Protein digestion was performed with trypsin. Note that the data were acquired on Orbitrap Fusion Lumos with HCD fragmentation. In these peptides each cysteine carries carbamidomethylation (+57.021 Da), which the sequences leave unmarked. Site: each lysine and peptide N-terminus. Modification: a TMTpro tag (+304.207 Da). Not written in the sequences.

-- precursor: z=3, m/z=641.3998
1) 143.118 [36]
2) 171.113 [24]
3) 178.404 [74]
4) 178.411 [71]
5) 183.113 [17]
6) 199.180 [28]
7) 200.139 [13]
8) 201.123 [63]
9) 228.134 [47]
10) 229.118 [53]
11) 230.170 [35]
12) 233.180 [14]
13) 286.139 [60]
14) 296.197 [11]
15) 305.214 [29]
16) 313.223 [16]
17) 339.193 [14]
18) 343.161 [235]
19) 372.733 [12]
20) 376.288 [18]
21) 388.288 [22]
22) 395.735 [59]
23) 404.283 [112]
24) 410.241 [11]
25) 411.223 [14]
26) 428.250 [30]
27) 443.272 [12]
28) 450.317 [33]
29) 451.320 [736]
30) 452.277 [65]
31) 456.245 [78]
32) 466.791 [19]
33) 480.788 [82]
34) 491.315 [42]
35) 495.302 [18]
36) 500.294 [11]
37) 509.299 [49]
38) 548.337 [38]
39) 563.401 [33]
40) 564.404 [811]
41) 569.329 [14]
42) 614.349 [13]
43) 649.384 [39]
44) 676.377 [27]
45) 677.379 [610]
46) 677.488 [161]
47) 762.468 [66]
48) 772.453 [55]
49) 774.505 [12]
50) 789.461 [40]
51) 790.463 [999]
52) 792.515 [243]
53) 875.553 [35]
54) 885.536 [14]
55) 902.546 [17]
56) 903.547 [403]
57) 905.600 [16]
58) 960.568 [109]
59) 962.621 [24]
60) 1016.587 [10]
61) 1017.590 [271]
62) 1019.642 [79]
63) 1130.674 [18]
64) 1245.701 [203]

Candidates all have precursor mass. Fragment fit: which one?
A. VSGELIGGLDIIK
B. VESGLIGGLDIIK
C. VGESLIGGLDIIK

A, VSGELIGGLDIIK. Matched b and y ions by option: 17 for A, 15 for B and 15 for C.

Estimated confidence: 99%
Peak identities: y1 451.320, y2 564.404, y3 677.488, y4 792.515, y5 905.600, y6 962.621, y7 1019.642, b1 404.283, b2 491.315, b3 548.337, b4 677.379, b5 790.463, b6 903.547, b7 960.568, b8 1017.590, b9 1130.674, b10 1245.701, y4-H2O 774.505, b5-H2O 772.453, b6-H2O 885.536, a1 376.288, a4 649.384, a5 762.468, a6 875.553, internal-IG-CO 143.118, internal-IG 171.113, internal-LD-CO 201.123, internal-IGG 228.134, internal-LD 229.118, internal-GLD 286.139, internal-GGLD 343.161, whole tag 305.214